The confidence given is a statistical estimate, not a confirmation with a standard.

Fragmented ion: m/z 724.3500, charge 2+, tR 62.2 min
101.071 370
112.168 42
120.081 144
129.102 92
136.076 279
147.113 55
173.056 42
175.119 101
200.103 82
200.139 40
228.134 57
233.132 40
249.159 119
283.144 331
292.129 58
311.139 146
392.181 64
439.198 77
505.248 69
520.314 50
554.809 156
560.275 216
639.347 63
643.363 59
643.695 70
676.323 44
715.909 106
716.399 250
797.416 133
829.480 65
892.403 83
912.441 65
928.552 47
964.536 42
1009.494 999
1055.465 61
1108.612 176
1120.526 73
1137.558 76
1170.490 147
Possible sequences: {"FYQPDGTTSLYR": "99%"}
Mods: none
Formula: C66H94N16O21
Monoisotopic mass: 1446.6779 Da
Share of listed intensity explained: 62%
Bond coverage: 6 of 11
Ion assignments:
mz,ion
101.071,imm Q
120.081,imm F
136.076,imm Y
173.056,internal-DG
175.119,y1
283.144,a2
292.129,internal-YQ
311.139,b2
439.198,b3
505.248,y9++
560.275,y10-H2O++
639.347,y5
797.416,y7
912.441,y8
1009.494,y9
1120.526,y10-NH3
1137.558,y10
Likely also present: IYDYSELSDADR (2+, m/z 723.82): b3 392.181, y6 676.323, y8 892.403, y9 1055.465, y10 1170.490

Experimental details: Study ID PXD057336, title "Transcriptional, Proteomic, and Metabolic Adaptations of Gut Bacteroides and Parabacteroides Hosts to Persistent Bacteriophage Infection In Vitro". enzyme=trypsin. Mass spectrometer: Orbitrap Exploris 480. Fragmentation method: HCD.